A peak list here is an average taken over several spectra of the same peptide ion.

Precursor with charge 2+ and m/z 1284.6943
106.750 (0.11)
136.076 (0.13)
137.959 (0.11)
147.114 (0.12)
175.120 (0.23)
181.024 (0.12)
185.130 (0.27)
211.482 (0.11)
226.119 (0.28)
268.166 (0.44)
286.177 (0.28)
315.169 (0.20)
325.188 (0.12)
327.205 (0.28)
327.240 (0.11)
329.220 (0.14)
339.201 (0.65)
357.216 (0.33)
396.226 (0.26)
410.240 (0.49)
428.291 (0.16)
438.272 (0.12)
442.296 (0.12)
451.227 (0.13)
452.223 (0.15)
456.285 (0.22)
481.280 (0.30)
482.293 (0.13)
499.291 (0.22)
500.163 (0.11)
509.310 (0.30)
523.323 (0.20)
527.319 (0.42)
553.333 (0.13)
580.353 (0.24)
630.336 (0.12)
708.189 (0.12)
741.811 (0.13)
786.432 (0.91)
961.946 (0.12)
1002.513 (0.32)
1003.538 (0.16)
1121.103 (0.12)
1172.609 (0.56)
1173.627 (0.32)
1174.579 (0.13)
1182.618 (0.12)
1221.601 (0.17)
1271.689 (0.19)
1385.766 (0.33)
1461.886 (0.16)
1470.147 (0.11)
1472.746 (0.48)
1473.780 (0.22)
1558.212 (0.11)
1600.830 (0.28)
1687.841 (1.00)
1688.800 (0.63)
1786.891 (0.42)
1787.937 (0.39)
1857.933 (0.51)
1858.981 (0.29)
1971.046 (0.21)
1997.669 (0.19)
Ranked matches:
1. LATAVAALAVSQSNVGITDRPQLAAM, probability 99%
Calculated mass: 2567.3741 Da | Share of listed intensity explained: 65% | Bonds covered: 17 of 25 | Source protein: 1-phosphofructokinase (fruK, P0AEW9) | Residues: 277-302 | Stretches of unproven order: L1-A2, G16-I17, T18-D19, P21-M26
Fragment annotation: b2 = 185.130, internal-PQ = 226.119, b3-H2O = 268.166, b3 = 286.177, internal-VSQ = 315.169, internal-AALA = 327.205, a4 = 329.220, b4-H2O = 339.201, b4 = 357.216, internal-PQLA = 410.240, a5 = 428.291, b5-H2O = 438.272, b5 = 456.285, internal-PQLAA = 481.280, b6-H2O = 509.310, b6 = 527.319, b7-H2O = 580.353, y6 = 630.336, y7 = 786.432, y9 = 1002.513, y11 = 1172.609, y11 isotope = 1173.627, y12 = 1271.689, y13 = 1385.766, y14 = 1472.746, y15 = 1600.830, y16 = 1687.841, y17 = 1786.891, y18 = 1857.933, y19 = 1971.046

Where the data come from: The sample under study is from Escherichia coli. Peptides were fragmented with HCD.